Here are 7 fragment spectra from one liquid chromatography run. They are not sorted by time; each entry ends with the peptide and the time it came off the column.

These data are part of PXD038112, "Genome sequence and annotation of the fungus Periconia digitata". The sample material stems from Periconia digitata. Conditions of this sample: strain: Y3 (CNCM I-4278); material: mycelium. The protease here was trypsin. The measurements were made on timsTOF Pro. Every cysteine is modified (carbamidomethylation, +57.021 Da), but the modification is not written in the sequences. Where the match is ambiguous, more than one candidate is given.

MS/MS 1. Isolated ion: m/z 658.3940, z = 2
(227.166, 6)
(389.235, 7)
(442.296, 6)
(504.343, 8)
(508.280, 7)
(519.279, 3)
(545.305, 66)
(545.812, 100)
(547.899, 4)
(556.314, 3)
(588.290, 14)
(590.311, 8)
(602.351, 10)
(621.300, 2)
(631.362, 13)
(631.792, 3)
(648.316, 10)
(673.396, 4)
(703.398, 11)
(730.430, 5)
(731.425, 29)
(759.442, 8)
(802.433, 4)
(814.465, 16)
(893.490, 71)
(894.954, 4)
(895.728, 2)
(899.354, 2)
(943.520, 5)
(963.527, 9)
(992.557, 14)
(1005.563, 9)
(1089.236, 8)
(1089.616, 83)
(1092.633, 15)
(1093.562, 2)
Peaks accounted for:
389.235,y3+
545.305,y9++
631.362,y5+
730.430,y6+
814.465,b7+
893.490,y7+
992.557,y8+
1089.616,y9+
Best match: LLPVYVELLEK
Confidence: 99%
Other candidates: none
RT: 38.1 min

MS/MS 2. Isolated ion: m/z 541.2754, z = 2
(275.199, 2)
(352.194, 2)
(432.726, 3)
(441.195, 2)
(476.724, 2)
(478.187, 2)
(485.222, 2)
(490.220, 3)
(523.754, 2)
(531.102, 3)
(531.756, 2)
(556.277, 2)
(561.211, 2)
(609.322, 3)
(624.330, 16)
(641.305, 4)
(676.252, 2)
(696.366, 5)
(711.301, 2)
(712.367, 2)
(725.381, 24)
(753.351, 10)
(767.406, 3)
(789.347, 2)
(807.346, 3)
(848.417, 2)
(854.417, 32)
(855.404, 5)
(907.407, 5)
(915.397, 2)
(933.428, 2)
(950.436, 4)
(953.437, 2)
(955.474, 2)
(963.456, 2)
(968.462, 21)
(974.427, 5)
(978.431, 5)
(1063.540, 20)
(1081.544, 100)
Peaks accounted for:
441.195,b4-NH3+
624.330,y5+
725.381,y6+
807.346,b7+
854.417,y7+
968.462,y8+
1081.544,precursor+
Best match: LNETSFDKK
Confidence: 99%
Other candidates: none
RT: 7.2 min

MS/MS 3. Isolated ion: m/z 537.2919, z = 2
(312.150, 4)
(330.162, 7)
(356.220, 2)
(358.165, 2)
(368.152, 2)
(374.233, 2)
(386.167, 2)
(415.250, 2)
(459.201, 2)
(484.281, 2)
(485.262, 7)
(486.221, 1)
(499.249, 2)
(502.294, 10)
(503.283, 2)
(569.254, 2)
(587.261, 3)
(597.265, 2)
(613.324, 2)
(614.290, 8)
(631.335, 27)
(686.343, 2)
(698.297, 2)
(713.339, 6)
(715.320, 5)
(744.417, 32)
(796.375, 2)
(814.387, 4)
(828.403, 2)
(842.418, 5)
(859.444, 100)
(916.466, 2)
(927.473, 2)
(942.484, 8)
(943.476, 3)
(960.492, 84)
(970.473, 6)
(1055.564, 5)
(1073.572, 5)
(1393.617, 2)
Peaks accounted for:
312.150,b3-H2O+
330.162,b3+
374.233,y3+
459.201,int TDLE
484.281,y4-H2O+
485.262,y4-NH3+
499.249,int LEQQ
502.294,y4+
613.324,y5-H2O+
631.335,y5+
744.417,y6+
828.403,b7+
842.418,y7-NH3+
859.444,y7+
927.473,b8+
942.484,y8-H2O+
960.492,y8+
1073.572,precursor+
Best match: ITDLEQQVK
Confidence: 99%
Other candidates: none
RT: 15.0 min

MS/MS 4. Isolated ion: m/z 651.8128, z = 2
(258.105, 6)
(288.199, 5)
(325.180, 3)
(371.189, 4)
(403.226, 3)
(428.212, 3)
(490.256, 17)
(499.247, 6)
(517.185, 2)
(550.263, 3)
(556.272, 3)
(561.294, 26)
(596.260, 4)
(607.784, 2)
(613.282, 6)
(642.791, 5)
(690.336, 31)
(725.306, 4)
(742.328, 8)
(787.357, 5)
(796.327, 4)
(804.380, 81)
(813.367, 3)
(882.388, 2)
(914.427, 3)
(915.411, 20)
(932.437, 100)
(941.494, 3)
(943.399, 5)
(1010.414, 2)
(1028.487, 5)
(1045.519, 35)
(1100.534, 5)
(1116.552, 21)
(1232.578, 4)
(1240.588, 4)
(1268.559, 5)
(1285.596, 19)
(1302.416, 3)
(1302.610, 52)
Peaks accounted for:
258.105,b3+
288.199,y2+
371.189,b4+
403.226,y3+
428.212,int DALQ
490.256,y4+
499.247,b5+
550.263,y10-NH3++
561.294,y5+
596.260,b6-NH3+
607.784,y11-NH3++
613.282,b6+
690.336,y6+
725.306,b7-NH3+
742.328,b7+
787.357,y7-NH3+
804.380,y7+
813.367,b8+
882.388,b9-H2O+
914.427,y8-H2O+
915.411,y8-NH3+
932.437,y8+
1028.487,y9-NH3+
1045.519,y9+
1116.552,y10+
1302.610,precursor+
Best match: ADALQNEASDLR
Confidence: 99%
Other candidates: none
RT: 18.5 min

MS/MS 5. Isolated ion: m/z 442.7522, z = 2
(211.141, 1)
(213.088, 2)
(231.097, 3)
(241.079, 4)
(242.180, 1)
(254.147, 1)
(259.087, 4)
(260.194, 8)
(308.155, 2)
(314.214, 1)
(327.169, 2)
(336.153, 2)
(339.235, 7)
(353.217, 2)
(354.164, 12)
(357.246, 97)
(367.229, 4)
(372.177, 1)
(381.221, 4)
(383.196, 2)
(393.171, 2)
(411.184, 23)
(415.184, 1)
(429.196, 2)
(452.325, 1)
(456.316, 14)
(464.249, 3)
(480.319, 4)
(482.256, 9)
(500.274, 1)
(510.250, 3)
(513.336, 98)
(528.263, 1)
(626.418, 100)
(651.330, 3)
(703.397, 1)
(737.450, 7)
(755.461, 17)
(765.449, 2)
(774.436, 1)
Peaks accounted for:
211.141,int PL
231.097,a2+
241.079,b2-H2O+
254.147,int GVP
259.087,b2+
260.194,y2+
339.235,y3-H2O+
354.164,b3-H2O+
357.246,y3+
367.229,int LGVP
372.177,b3+
411.184,b4-H2O+
429.196,b4+
456.316,y4+
510.250,b5-H2O+
513.336,y5+
528.263,b5+
626.418,y6+
737.450,y7-H2O+
755.461,y7+
Best match: EELGVPLK
Confidence: 99%
Other candidates: none
RT: 22.3 min

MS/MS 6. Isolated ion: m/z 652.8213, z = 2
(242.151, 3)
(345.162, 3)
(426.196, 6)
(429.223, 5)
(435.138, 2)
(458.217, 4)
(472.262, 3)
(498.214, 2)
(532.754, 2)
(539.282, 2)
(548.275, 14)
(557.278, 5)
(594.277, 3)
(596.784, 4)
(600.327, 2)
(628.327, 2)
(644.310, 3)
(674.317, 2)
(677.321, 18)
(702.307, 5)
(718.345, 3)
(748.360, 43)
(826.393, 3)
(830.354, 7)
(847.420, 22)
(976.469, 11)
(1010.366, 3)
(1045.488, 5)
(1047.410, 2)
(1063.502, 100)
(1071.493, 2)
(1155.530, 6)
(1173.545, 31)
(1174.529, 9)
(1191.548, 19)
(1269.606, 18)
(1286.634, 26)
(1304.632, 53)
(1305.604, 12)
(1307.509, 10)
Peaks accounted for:
242.151,b2+
458.217,b4+
539.282,b5-H2O+
548.275,y4+
600.327,a6+
628.327,b6+
644.310,precursor-NH3++
677.321,y5+
748.360,y6+
847.420,y7+
976.469,y8+
1045.488,y9-H2O+
1063.502,y9+
1071.493,b9+
1173.545,y10-H2O+
1174.529,y10-NH3+
1191.548,y10+
1304.632,precursor+
Best match: LQSEVAEWQSK
Confidence: 99%
Other candidates: none
RT: 18.2 min

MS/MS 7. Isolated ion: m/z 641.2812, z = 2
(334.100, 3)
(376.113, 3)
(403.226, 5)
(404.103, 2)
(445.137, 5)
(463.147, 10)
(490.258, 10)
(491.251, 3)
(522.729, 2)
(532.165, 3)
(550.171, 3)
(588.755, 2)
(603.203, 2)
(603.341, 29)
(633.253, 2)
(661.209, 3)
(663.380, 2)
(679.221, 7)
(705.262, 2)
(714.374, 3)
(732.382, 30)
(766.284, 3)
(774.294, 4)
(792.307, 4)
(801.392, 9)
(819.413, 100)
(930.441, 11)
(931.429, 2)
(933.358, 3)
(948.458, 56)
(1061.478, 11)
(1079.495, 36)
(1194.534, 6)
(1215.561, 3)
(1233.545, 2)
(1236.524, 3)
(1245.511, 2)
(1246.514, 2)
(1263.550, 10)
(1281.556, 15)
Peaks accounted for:
334.100,b3+
376.113,int DME
403.226,y4+
445.137,b4-H2O+
463.147,b4+
490.258,y5+
532.165,b5-H2O+
550.171,b5+
588.755,y11-H2O++
603.341,y6+
661.209,b6-H2O+
679.221,b6+
714.374,y7-H2O+
732.382,y7+
774.294,b7-H2O+
792.307,b7+
801.392,y8-H2O+
819.413,y8+
930.441,y9-H2O+
931.429,y9-NH3+
948.458,y9+
1061.478,y10-H2O+
1079.495,y10+
1194.534,y11+
1281.556,precursor+
Best match: SDMESELSAGQK
Confidence: 99%
Other candidates: none
RT: 15.4 min